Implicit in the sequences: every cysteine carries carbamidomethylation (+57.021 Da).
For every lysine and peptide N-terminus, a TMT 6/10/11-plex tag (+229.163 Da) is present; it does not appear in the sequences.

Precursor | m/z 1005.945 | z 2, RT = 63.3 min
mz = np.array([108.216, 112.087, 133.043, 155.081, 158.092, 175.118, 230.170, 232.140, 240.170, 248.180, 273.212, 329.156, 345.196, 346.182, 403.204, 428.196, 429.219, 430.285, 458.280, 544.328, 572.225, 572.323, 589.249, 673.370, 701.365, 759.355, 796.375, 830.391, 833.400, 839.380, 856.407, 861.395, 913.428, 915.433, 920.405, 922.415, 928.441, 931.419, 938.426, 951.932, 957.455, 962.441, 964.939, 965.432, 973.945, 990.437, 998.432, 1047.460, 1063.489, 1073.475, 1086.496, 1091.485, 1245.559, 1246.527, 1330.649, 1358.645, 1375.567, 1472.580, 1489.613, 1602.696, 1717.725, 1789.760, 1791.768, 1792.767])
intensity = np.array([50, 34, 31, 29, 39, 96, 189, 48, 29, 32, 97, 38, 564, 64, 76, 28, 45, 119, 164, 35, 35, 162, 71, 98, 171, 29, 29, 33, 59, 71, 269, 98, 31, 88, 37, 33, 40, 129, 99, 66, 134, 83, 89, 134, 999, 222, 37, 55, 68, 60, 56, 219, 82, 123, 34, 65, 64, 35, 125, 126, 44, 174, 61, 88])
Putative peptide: DINECETPGICM[Oxidation]NGR, 0.99
Elemental formula: C76[13C]4H132N23[15N]O30S3
Protein: Fibrillin-1 (Fbn1, Q61554)
Location: 615-629
Annotation:
112.087: imm(R-NH3)
133.043: imm(C(cam))
158.092: y1-NH3
175.118: y1
230.170: cleaved tag
232.140: y2
329.156: y3-NH3
345.196: b1
346.182: y3
428.196: int. PGIC
429.219: y4-CH4SO
430.285: a2
458.280: b2
544.328: a3
572.323: b3
589.249: y5-CH4SO
673.370: a4
701.365: b4
759.355: y7-CH4SO
833.400: a5
856.407: y8-CH4SO
861.395: b5
920.405: y8
957.455: y9-CH4SO
962.441: a6
973.945: parent-CH4SO++
990.437: b6
1063.489: a7
1073.475: b7-H2O
1086.496: y10-CH4SO
1091.485: b7
1245.559: b9
1246.527: y11-CH4SO
1330.649: a10
1358.645: b10
1375.567: y12-CH4SO
1489.613: y13-CH4SO
1602.696: y14-CH4SO

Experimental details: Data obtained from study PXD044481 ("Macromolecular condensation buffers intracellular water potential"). Source organism: Mus musculus. Experimental condition: material: primary lung fibroblasts; tmt channels: control, hypoosmotic, hyperosmotic, low temperature, high temperature (duplicates) mixed in one run. Digestion enzyme: trypsin. Instrument and fragmentation method: Q Exactive, HCD.